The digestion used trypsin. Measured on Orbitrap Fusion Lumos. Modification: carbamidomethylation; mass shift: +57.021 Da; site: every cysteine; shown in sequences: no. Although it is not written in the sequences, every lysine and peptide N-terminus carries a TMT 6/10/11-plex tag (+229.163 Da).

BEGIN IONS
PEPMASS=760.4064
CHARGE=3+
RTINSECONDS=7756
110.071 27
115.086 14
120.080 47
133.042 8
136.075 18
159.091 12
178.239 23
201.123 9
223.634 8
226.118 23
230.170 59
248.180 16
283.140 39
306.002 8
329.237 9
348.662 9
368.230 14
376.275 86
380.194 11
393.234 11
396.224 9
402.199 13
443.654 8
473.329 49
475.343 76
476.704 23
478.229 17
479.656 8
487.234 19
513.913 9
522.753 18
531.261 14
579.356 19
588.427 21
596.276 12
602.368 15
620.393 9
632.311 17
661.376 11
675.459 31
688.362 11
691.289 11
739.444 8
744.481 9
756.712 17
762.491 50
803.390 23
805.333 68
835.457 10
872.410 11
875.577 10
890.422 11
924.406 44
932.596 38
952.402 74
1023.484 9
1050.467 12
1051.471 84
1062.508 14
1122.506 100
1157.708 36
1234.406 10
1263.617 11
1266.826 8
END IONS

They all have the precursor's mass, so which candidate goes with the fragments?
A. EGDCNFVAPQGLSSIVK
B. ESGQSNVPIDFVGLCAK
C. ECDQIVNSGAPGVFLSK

Option: A; peptide: EGDCNFVAPQGLSSIVK. Series b and y, matched ions: 15 for A, 1 for B and 1 for C.

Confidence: 99%
Peak annotations: [(120.080, "immonium F"), (133.042, "immonium C(cam)"), (201.123, "internal LS"), (226.118, "internal PQ"), (230.170, "whole tag"), (283.140, "internal PQG"), (376.275, "y1"), (396.224, "internal VAPQ"), (475.343, "y2"), (531.261, "b3"), (579.356, "y9++"), (588.427, "y3"), (675.459, "y4"), (691.289, "b4"), (744.481, "y5-H2O"), (762.491, "y5"), (805.333, "b5"), (875.577, "y6"), (924.406, "a6"), (932.596, "y7"), (952.402, "b6"), (1051.471, "b7"), (1122.506, "b8"), (1157.708, "y9")]